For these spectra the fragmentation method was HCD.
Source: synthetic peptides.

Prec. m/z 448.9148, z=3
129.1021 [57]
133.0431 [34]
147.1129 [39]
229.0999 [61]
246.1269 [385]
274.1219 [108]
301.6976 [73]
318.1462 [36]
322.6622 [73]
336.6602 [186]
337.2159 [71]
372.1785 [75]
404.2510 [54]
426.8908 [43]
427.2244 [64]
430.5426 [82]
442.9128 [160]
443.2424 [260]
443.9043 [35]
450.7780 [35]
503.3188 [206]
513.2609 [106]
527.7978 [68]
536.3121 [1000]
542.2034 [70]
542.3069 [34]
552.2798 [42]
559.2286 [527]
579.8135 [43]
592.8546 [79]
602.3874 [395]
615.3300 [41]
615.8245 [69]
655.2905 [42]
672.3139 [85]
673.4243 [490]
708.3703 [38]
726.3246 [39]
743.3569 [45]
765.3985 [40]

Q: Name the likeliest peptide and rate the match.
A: C[+57.0215]IGNNLAVVKEK, almost certain

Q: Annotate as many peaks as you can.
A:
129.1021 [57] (y1-H2O)
133.0431 [34] (a1)
147.1129 [39] (y1)
229.0999 [61] (none)
246.1269 [385] (a2)
274.1219 [108] (b2)
301.6976 [73] (y5²⁺)
318.1462 [36] (none)
322.6622 [73] (none)
336.6602 [186] (none)
337.2159 [71] (y6²⁺)
372.1785 [75] (none)
404.2510 [54] (y3)
426.8908 [43] (none)
427.2244 [64] (none)
430.5426 [82] (none)
442.9128 [160] (precursor-H2O³⁺)
443.2424 [260] (precursor-NH3³⁺)
443.9043 [35] (none)
450.7780 [35] (y8²⁺)
503.3188 [206] (y4)
513.2609 [106] (none)
527.7978 [68] (y10-NH3²⁺)
536.3121 [1000] (y10²⁺)
542.2034 [70] (b5-NH3)
542.3069 [34] (none)
552.2798 [42] (none)
559.2286 [527] (b5)
579.8135 [43] (none)
592.8546 [79] (y11²⁺)
602.3874 [395] (y5)
615.3300 [41] (none)
615.8245 [69] (none)
655.2905 [42] (b6-NH3)
672.3139 [85] (b6)
673.4243 [490] (y6)
708.3703 [38] (none)
726.3246 [39] (b7-NH3)
743.3569 [45] (b7)
765.3985 [40] (none)

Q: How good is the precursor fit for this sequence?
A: m/z calculated: 448.9150. Resulting error: -0.4 ppm.

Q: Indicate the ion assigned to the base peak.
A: m/z 536.3121 is due to y10²⁺, that is, the last 10 residues (GNNLAVVKEK), charge 2+.